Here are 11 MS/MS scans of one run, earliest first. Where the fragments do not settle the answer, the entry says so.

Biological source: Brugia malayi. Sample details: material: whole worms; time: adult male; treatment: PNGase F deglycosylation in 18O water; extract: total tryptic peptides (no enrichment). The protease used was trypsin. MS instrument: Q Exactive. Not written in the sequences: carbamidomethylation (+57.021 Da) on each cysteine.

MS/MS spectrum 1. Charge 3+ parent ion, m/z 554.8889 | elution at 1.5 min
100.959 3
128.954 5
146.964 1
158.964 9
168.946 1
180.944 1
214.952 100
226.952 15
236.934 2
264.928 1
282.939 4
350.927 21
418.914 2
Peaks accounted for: none made
Peptide: unknown
Precursor neutral mass: 1661.645 Da

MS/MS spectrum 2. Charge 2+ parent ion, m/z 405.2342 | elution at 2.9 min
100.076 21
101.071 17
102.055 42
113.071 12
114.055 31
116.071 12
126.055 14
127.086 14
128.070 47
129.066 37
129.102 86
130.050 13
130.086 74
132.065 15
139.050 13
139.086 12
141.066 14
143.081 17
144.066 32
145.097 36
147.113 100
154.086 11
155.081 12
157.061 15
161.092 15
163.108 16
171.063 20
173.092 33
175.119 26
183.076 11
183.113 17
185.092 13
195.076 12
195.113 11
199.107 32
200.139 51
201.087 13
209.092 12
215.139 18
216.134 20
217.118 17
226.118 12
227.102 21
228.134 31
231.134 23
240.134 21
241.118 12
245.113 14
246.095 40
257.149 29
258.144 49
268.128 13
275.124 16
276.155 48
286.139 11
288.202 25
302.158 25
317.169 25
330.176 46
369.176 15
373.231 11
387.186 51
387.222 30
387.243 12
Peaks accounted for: none made
Peptide: no reliable match
Precursor neutral mass: 808.454 Da

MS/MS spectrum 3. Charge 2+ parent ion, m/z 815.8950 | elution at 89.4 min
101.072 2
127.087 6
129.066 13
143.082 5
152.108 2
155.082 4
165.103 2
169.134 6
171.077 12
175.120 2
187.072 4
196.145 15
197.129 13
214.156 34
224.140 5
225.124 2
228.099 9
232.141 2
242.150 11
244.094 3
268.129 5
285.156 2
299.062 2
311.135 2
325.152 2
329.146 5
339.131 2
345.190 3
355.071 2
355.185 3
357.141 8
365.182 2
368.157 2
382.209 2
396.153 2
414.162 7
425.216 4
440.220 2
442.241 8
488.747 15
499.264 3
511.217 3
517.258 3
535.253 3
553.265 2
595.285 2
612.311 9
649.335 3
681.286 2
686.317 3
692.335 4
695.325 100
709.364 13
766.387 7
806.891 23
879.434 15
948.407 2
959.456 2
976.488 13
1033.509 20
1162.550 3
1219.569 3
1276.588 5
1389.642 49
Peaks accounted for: none made
Peptide: not identified
Precursor neutral mass: 1629.775 Da

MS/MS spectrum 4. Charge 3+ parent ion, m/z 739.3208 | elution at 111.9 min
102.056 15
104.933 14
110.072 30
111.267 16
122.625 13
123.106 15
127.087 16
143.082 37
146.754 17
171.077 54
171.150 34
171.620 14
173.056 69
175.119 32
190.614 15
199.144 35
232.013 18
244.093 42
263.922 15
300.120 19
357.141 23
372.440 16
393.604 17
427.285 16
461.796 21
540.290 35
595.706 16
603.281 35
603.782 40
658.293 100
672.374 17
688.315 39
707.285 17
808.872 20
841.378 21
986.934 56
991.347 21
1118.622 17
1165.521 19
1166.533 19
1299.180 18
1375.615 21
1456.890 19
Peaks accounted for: none made
Peptide: no reliable match
Precursor neutral mass: 2214.941 Da

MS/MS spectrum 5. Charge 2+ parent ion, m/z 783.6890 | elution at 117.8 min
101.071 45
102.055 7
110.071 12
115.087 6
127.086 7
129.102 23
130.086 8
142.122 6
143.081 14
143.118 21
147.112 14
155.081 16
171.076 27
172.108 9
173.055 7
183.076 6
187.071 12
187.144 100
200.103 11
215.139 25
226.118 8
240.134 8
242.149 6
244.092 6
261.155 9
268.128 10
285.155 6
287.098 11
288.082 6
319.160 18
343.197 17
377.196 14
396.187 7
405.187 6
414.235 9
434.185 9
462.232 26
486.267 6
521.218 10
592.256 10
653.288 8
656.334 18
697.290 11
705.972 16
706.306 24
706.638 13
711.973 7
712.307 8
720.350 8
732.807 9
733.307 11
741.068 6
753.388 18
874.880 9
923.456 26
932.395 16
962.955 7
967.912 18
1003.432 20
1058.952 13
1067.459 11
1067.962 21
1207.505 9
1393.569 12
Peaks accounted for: none made
Peptide: unknown
Precursor neutral mass: 1565.363 Da
A peptide near this m/z would explain some peaks: TIQAADGNLAGEGDDAEKASDGDK, charge 3, m/z 783.35; its peaks: y1+ 147.112, b2+ 215.139, y3+ 319.160, b3+ 343.197, b4+ 414.235, y4+ 434.185, y5+ 521.218, y6+ 592.256, y7+ 720.350, y12+ 1207.505, y14+ 1393.569

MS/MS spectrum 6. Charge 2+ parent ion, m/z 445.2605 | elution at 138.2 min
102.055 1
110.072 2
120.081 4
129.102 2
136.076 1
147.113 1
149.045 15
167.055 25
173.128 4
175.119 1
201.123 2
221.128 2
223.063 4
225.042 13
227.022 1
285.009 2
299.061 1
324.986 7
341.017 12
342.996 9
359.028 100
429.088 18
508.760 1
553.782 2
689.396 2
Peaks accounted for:
147.113: y1+
689.396: y6+
201.123: b2+
129.102: y1-H2O+
173.128: a2+
Peptide: SLALWATK (very low)
Precursor neutral mass: 888.506 Da

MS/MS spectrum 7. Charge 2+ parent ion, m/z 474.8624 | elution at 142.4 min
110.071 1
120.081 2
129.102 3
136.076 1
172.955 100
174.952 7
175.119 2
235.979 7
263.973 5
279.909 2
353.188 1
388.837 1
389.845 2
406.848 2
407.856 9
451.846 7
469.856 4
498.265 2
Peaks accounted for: none made
Peptide: unassigned
Precursor neutral mass: 947.710 Da

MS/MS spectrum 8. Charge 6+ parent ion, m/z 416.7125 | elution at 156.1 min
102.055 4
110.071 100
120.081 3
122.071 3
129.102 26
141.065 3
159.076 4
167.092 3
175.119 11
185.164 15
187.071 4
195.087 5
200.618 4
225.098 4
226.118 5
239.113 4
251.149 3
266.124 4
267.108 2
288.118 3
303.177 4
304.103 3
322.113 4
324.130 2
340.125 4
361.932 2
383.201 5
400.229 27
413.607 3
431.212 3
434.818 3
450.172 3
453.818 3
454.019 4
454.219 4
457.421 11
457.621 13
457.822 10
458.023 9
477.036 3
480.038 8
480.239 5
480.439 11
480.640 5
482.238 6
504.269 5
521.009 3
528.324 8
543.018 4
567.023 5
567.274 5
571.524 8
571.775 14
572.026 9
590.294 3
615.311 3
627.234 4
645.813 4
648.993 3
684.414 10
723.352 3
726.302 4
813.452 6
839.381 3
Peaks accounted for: none made
Peptide: unknown
Precursor neutral mass: 2494.231 Da

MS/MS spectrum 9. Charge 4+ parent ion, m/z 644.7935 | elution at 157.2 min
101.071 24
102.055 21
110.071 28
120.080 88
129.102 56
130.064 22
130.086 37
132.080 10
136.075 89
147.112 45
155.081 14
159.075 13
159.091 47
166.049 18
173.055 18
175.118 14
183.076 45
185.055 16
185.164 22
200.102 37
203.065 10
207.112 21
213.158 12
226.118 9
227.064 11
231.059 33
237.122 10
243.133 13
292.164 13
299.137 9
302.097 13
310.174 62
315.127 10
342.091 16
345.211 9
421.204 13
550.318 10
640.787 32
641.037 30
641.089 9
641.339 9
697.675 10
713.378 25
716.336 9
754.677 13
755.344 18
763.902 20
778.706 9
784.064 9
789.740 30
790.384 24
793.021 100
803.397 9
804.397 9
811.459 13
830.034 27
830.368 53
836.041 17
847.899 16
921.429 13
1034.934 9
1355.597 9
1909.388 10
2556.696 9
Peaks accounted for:
147.112: y1+
310.174: y2+
790.384: y12++
847.899: y13++
921.429: y14++
716.336: y17+++
754.677: y18+++
793.021: y19+++
200.102: b2+
315.127: b3+
129.102: y1-H2O+
130.086: y1-NH3+
292.164: y2-H2O+
421.204: y3-H2O+
183.076: b2-NH3+
159.075: int AS
185.055: int DS-H2O
203.065: int DS
231.059: int DD
243.133: int LE
302.097: int DDA
101.071: imm Q
102.055: imm E
120.080: imm F
136.075: imm Y
159.091: imm W
Peptide: AQDDASFFDKRPEDSEWLEYK (fairly high)
Precursor neutral mass: 2575.145 Da

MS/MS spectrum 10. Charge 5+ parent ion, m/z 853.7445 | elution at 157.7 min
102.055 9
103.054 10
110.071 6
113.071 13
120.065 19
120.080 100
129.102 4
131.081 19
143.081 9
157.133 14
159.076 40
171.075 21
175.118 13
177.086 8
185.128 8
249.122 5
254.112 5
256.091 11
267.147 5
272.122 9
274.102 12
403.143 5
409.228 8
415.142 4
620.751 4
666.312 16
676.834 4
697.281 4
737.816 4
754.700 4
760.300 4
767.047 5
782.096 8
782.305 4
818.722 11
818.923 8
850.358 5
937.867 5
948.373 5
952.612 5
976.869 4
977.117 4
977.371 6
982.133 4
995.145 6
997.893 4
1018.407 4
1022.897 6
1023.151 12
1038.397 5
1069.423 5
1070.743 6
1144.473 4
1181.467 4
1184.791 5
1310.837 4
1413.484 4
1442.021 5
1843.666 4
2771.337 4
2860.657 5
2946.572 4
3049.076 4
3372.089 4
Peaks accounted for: none made
Peptide: no reliable match
Precursor neutral mass: 4263.686 Da

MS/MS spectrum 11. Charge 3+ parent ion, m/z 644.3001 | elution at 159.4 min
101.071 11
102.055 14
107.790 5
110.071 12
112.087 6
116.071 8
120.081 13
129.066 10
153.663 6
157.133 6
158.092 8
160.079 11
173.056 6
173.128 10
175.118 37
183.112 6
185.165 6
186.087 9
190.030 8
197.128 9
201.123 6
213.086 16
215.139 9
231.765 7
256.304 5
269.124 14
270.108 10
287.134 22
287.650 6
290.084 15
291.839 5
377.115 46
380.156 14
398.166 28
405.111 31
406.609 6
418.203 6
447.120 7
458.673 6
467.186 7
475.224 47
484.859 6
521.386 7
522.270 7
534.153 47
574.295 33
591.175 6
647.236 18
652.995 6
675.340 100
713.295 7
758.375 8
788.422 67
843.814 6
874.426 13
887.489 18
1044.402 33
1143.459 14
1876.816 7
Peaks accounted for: none made
Peptide: not identified
Precursor neutral mass: 1929.878 Da